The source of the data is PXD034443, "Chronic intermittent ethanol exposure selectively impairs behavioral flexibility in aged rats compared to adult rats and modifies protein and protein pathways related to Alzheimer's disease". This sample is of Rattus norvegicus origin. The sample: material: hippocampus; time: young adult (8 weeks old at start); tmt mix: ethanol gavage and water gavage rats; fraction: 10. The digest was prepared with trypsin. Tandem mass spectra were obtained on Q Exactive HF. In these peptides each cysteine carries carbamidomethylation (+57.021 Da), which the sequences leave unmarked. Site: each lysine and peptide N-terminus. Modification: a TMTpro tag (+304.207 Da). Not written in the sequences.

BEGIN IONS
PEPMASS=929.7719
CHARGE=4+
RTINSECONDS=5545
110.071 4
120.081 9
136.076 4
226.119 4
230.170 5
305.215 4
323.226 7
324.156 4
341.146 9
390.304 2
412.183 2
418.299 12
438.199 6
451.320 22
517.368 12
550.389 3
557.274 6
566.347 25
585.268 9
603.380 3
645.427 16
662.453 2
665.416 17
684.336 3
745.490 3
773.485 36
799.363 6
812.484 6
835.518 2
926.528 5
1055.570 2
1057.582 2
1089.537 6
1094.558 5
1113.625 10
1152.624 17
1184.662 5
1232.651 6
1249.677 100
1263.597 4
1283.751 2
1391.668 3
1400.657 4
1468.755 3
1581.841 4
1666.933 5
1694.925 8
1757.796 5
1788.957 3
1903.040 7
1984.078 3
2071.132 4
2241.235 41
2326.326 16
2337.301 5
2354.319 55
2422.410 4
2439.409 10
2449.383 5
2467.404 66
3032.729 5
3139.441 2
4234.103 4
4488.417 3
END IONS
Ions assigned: 451.320 -> y1 +K, 566.347 -> y2 +D, 665.416 -> y3 +V, 812.484 -> y4 +F, 926.528 -> y5 +N, 1055.570 -> y6 +E, 1152.624 -> y7 +P, 1249.677 -> y8 +P, 418.299 -> b1 +L, 517.368 -> b2 +V, 645.427 -> b3 +Q, 773.485 -> b4 +Q, 1113.625 -> b7 +PQN[+0.9840], 1184.662 -> b8 +A, 1903.040 -> b14, 2071.132 -> b16 +PA, 2241.235 -> b18 +LG, 2354.319 -> b19 +I, 2467.404 -> b20 +L, 1232.651 -> y8-NH3, 2326.326 -> y18-H2O, 2337.301 -> b19-NH3, 2449.383 -> b20-H2O, 390.304 -> a1, 745.490 -> a4, 2439.409 -> a20, 226.119 -> int. QP, 324.156 -> int. PPE, 341.146 -> int. PQN[+0.9840], 412.183 -> int. PQN[+0.9840]A, 438.199 -> int. PPEN, 585.268 -> int. PPENF, 684.336 -> int. PPENFV, 120.081 -> Imm-F, 305.215 -> tag ion
Candidates, best first:
#1 LVQQPQN[+0.9840]ASTFINRPALGILPPENFVDK, probability 95%
#2 LVQQPQ[+0.9840]NASTFINRPALGILPPENFVDK, probability 5%
PTMs: deamidation on N7 | Formula: C157[13C]14H273N39[15N]4O48 | Theoretical neutral mass: 3715.0594 Da | Precursor mass error: -0.3 ppm | Share of listed intensity explained: 83% | Source protein: 4-aminobutyrate aminotransferase, mitochondrial (Abat, P50554) | Location: 115-142 | Precursor neutral mass: 3715.058 Da | Residues the ladder does not order: P5-N7, S9-R14, P15-A16, L17-G18